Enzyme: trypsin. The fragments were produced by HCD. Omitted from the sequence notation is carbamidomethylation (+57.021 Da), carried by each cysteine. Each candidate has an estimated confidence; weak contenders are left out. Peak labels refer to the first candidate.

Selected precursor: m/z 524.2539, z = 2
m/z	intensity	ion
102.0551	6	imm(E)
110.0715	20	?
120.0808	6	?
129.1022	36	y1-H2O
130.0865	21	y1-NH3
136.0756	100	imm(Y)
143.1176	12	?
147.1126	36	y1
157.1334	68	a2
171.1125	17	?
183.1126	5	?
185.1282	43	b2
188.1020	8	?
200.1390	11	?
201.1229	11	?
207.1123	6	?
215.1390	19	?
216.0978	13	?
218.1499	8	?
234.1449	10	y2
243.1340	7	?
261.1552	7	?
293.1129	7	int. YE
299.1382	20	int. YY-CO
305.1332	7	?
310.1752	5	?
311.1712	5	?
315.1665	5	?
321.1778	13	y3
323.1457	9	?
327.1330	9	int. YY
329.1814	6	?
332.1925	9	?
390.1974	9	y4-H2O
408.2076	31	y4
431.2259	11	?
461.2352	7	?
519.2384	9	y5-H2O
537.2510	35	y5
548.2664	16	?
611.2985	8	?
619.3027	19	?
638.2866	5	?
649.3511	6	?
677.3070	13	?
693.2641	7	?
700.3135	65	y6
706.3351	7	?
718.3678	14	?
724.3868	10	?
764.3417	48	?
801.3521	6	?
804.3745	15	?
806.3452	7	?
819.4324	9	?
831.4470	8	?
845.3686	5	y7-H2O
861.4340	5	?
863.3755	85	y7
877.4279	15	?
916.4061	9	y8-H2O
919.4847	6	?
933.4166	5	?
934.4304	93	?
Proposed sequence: LAYYESSSK (very strong, 99%)
Chemical formula: C47H70N10O17 | Bond coverage: 7 of 8 | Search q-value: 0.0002 | Neutral mass: 1046.493 Da | Residues whose order the peaks leave open: L1-A2